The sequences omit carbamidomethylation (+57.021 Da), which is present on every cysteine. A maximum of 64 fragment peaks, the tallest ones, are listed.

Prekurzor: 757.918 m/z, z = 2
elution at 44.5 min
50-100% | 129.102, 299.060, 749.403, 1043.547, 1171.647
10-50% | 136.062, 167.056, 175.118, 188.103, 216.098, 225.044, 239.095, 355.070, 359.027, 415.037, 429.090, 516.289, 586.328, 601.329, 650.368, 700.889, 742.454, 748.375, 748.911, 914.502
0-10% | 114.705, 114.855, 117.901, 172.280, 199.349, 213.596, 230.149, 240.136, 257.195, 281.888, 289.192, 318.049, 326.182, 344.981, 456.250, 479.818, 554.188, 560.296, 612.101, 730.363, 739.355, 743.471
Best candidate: NTKKEGDLIAAQAR
Est. probability: 50%
Runners-up: NTKKEGDLLAAQAR (50%)
Leucine and isoleucine cannot be told apart here.
Neutral mass: 1513.821 Da
Matched peaks (top candidate):
175.118 → y1
188.103 → a2
216.098 → b2
230.149 → int. TK
257.195 → int. KK
326.182 → b3-H2O
516.289 → y5
586.328 → y11^2
601.329 → b5
650.368 → y12^2
700.889 → y13^2
742.454 → y7
748.911 → parent-H2O^2
749.403 → parent-NH3^2
914.502 → y9
1043.547 → y10
1171.647 → y11

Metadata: The study's record names Homo sapiens and Mus musculus. The peptides result from digestion with trypsin. MS instrument: Q Exactive.